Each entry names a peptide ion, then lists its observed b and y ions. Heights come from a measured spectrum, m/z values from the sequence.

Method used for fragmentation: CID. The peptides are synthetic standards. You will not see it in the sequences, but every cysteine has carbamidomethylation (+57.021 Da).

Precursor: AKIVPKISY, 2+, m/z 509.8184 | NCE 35
BEGIN PEAKS
> 837.556,6.92 b8
> 819.497,100.00 y7
> 750.524,13.49 b7
> 706.413,55.91 y6
> 637.440,3.67 b6
> 607.345,89.75 y5
> 510.292,0.32 y4
> 474.300,8.81 y8^2
> 419.281,6.34 b8^2
> 412.292,42.50 b4
> 410.252,0.43 y7^2
> 382.197,1.13 y3
> 375.765,1.00 b7^2
> 353.710,0.21 y6^2
> 313.223,17.21 b3
> 304.176,0.08 y5^2
> 269.113,8.50 y2
> 200.139,32.84 b2
> 182.081,4.82 y1
END PEAKS

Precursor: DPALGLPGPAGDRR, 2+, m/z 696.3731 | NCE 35
BEGIN PEAKS
> 1276.712,0.01 y13
> 1217.627,0.31 b13
> 1108.622,0.11 y11
> 1061.526,1.70 b12
> 995.538,0.16 y10
> 946.499,2.58 b11
> 938.517,0.11 y9
> 889.478,0.09 b10
> 825.433,1.88 y8
> 818.441,0.14 b9
> 728.380,0.08 y7
> 721.388,0.14 b8
> 671.358,0.57 y6
> 664.366,4.37 b7
> 638.860,100.00 y13^2
> 609.317,0.23 b13^2
> 590.333,3.82 y12^2
> 574.306,0.36 y5
> 567.314,1.51 b6
> 554.815,0.74 y11^2
> 503.268,0.08 y4
> 498.273,0.73 y10^2
> 469.762,0.48 y9^2
> 454.230,0.53 b5
> 413.220,0.74 y8^2
> 397.208,0.33 b4
> 364.694,0.14 y7^2
> 331.220,4.68 y2
> 284.124,0.45 b3
> 213.087,0.10 b2
END PEAKS

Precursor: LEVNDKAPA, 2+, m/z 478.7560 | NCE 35
BEGIN PEAKS
> 867.457,0.12 b8
> 843.421,4.64 y8
> 770.404,83.79 b7
> 714.378,100.00 y7
> 699.367,9.72 b6
> 615.310,38.67 y6
> 571.272,5.97 b5
> 501.267,9.71 y5
> 456.245,6.63 b4
> 434.232,19.19 b8^2
> 422.214,2.28 y8^2
> 386.240,7.97 y4
> 357.693,13.21 y7^2
> 342.202,12.57 b3
> 308.158,0.10 y6^2
> 258.145,5.72 y3
> 251.137,0.01 y5^2
> 243.134,65.58 b2
> 193.624,0.01 y4^2
> 187.108,51.27 y2
END PEAKS

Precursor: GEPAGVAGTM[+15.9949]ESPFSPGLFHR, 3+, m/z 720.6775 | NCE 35
BEGIN PEAKS
> 1748.842,0.35 y16
> 1578.737,0.29 y14
> 1434.621,1.11 b15
> 1347.589,0.93 b14
> 1200.520,0.14 b13
> 1144.590,1.14 y10
> 1103.467,0.79 b12
> 1057.558,1.12 y9
> 1016.435,2.51 b11
> 993.457,7.19 b20^2
> 987.481,100.00 y19^2
> 960.505,2.70 y8
> 938.954,7.04 y18^2
> 903.436,24.69 y17^2
> 887.393,8.51 b10
> 874.925,11.76 y16^2
> 825.391,62.46 y15^2
> 813.437,1.53 y7
> 789.872,48.34 y14^2
> 761.361,2.95 y13^2
> 740.357,2.05 b9
> 726.405,2.09 y6
> 710.838,2.16 y12^2
> 639.310,2.74 b8
> 637.320,15.00 y11^2
> 629.352,4.54 y5
> 582.288,16.55 b7
> 572.799,7.16 y10^2
> 572.330,1.97 y4
> 529.283,7.99 y9^2
> 511.251,14.64 b6
> 480.756,0.63 y8^2
> 459.246,0.92 y3
> 412.183,2.15 b5
> 407.222,1.47 y7^2
> 363.706,1.46 y6^2
> 355.161,3.24 b4
> 315.180,0.63 y5^2
> 312.178,1.94 y2
> 286.669,1.83 y4^2
> 284.124,1.24 b3
> 230.127,0.25 y3^2
END PEAKS

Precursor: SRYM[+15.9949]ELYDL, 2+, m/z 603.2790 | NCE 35
BEGIN PEAKS
> 1074.456,17.04 b8
> 962.418,4.71 y7
> 959.429,66.46 b7
> 799.354,0.34 y6
> 796.366,37.50 b6
> 683.282,6.12 b5
> 652.319,3.50 y5
> 559.763,0.88 y8^2
> 554.239,5.02 b4
> 537.732,100.00 b8^2
> 523.276,4.15 y4
> 480.218,15.45 b7^2
> 410.192,16.76 y3
> 407.204,0.38 b3
> 398.687,1.75 b6^2
> 342.145,0.18 b5^2
> 247.129,28.61 y2
> 244.140,2.44 b2
END PEAKS

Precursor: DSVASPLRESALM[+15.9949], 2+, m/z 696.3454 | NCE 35
BEGIN PEAKS
> 1226.638,91.31 b12
> 1189.625,0.96 y11
> 1113.553,53.71 b11
> 1090.556,22.07 y10
> 1042.516,24.05 b10
> 1019.519,58.84 y9
> 955.484,11.50 b9
> 932.487,100.00 y8
> 835.434,5.74 y7
> 826.442,16.32 b8
> 722.350,11.57 y6
> 670.341,10.34 b7
> 638.832,36.01 y12^2
> 613.822,34.20 b12^2
> 595.316,20.72 y11^2
> 566.249,14.99 y5
> 557.280,7.23 b11^2
> 557.257,7.23 b6
> 545.782,12.46 y10^2
> 510.263,7.73 y9^2
> 478.246,3.33 b9^2
> 466.747,6.87 y8^2
> 460.204,18.69 b5
> 437.206,4.05 y4
> 418.221,0.39 y7^2
> 373.172,12.04 b4
> 350.174,9.86 y3
> 302.135,8.75 b3
> 279.137,25.42 y2
> 203.066,1.59 b2
END PEAKS

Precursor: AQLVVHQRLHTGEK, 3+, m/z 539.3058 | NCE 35
BEGIN PEAKS
> 1182.685,0.05 b10
> 1045.626,0.06 b9
> 968.527,0.25 y8
> 932.542,1.08 b8
> 840.469,0.16 y7
> 776.441,0.70 b7
> 772.936,0.74 y13^2
> 735.402,16.31 b13^2
> 708.907,100.00 y12^2
> 684.367,1.58 y6
> 652.365,41.80 y11^2
> 648.383,1.89 b6
> 642.370,1.79 b11^2
> 602.831,20.61 y10^2
> 591.846,2.77 b10^2
> 571.283,2.19 y5
> 553.297,7.05 y9^2
> 523.317,0.93 b9^2
> 511.324,5.20 b5
> 484.767,3.35 y8^2
> 434.225,2.46 y4
> 420.738,0.54 y7^2
> 412.255,2.18 b4
> 342.687,1.34 y6^2
> 333.177,1.03 y3
> 324.695,0.37 b6^2
> 313.187,6.45 b3
> 286.145,0.48 y5^2
> 276.155,0.72 y2
> 217.616,0.41 y4^2
> 200.103,11.65 b2
> 167.092,0.17 y3^2
END PEAKS

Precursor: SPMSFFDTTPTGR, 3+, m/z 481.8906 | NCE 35
BEGIN PEAKS
> 1212.524,0.51 b11
> 1014.424,10.61 b9
> 913.376,14.79 b8
> 894.432,0.12 y8
> 812.328,12.94 b7
> 747.363,1.57 y7
> 697.301,4.73 b6
> 678.816,7.04 y12^2
> 632.336,3.02 y6
> 630.290,3.14 y11^2
> 564.770,5.98 y10^2
> 550.233,10.49 b5
> 531.289,7.73 y5
> 521.254,8.35 y9^2
> 430.241,100.00 y4
> 403.165,5.20 b4
> 374.185,3.30 y7^2
> 333.188,4.29 y3
> 316.133,4.19 b3
> 266.148,5.04 y5^2
> 232.140,2.24 y2
> 215.624,12.13 y4^2
> 185.092,3.12 b2
> 175.119,3.37 y1
> 167.098,0.67 y3^2
END PEAKS

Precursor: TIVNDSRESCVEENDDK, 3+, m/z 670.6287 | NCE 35
BEGIN PEAKS
> 1633.712,0.01 b14
> 1582.629,0.01 y13
> 1519.669,0.02 b13
> 1390.627,0.03 b12
> 1380.570,0.03 y11
> 1261.584,0.50 b11
> 1224.469,0.10 y10
> 1162.516,0.58 b10
> 1095.426,0.26 y9
> 1008.394,1.17 y8
> 1002.485,0.73 b9
> 954.916,0.85 y16^2
> 932.387,1.06 b16^2
> 915.453,0.57 b8
> 898.374,100.00 y15^2
> 874.873,1.29 b15^2
> 848.839,16.30 y14^2
> 817.360,0.38 b14^2
> 791.818,4.35 y13^2
> 786.410,0.23 b7
> 760.338,1.50 b13^2
> 749.295,5.92 y6
> 734.304,4.74 y12^2
> 695.817,1.55 b12^2
> 690.788,0.74 y11^2
> 631.296,2.63 b11^2
> 630.309,0.76 b6
> 620.252,3.35 y5
> 612.738,0.62 y10^2
> 581.761,1.51 b10^2
> 548.217,0.82 y9^2
> 543.277,1.29 b5
> 504.701,0.67 y8^2
> 501.746,2.08 b9^2
> 491.210,1.52 y4
> 458.230,0.49 b8^2
> 428.250,0.61 b4
> 424.685,0.69 y7^2
> 393.709,0.19 b7^2
> 377.167,0.47 y3
> 375.151,0.25 y6^2
> 314.207,1.27 b3
> 262.140,1.06 y2
> 246.108,0.03 y4^2
> 215.139,3.49 b2
END PEAKS